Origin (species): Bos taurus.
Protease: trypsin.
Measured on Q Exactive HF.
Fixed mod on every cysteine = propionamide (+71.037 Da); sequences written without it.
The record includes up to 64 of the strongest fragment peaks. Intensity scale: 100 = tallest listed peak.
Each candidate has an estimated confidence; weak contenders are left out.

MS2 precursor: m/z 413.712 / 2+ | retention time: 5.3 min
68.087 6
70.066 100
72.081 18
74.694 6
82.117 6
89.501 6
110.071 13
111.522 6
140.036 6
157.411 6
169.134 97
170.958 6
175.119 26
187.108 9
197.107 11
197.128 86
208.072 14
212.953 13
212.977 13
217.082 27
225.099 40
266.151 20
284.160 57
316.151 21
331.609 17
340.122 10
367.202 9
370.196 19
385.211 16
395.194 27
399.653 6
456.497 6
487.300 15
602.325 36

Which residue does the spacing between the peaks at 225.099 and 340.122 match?
The spacing comes out at 115.023. That corresponds to aspartate (D), residue mass 115.027.

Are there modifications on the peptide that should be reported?
The answer is no.

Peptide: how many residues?
Residues: 7.

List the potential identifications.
{"SHDQAIR": "very likely"}

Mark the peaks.
175.119 [y1], 487.300 [y4], 602.325 [y5], 370.196 [y6^2], 225.099 [b2], 340.122 [b3], 110.071 [imm. H]